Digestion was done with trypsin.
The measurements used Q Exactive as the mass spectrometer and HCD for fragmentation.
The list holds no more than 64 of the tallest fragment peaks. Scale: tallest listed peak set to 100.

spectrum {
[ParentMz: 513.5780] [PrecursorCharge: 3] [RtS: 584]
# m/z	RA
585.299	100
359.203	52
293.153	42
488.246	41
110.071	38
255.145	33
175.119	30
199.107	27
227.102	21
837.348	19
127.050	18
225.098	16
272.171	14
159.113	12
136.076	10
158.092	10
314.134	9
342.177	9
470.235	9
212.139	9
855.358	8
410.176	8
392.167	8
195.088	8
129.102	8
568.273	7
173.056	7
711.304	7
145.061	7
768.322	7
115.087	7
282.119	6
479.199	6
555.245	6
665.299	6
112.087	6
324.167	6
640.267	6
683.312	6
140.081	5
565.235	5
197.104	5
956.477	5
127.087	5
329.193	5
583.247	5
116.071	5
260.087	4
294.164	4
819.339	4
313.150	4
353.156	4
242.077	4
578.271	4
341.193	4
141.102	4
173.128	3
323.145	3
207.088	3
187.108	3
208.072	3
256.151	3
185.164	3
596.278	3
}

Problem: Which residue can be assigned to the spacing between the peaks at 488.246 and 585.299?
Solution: The spacing comes out at 97.053. That corresponds to proline (P), residue mass 97.053.

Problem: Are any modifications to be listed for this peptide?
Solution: None to report.

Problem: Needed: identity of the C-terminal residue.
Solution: Arginine, R.

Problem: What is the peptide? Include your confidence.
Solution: GDSVSHGAGSVPESPR - very strong, 99%

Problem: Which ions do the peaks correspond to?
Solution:
- y1, 175.119
- y2, 272.171
- y3, 359.203
- y4, 488.246
- y5, 585.299
- y5++, 293.153
- y10, 956.477
- b2, 173.056
- b3, 260.087
- b6, 583.247
- b7, 640.267
- b8, 711.304
- b9, 768.322
- b10, 855.358
- y1-NH3, 158.092
- y2-NH3, 255.145
- y3-H2O, 341.193
- y3-NH3, 342.177
- y4-H2O, 470.235
- y5-NH3, 568.273
- b3-H2O, 242.077
- b6-H2O, 565.235
- b10-H2O, 837.348
- a2, 145.061
- a8, 683.312
- internal SV-CO, 159.113
- internal SV, 187.108
- internal HG, 195.088
- internal SH-CO, 197.104
- internal PE-CO, 199.107
- internal SH-H2O, 207.088
- internal SH, 225.098
- internal PE, 227.102
- internal SHG, 282.119
- internal PES, 314.134
- internal HGAG, 323.145
- internal VSH, 324.167
- internal SHGA, 353.156
- imm(H), 110.071
- imm(R-NH3), 112.087

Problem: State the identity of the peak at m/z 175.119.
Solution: m/z: 175.119 | Ion: y1 | Description: the last residue (R), charge 1+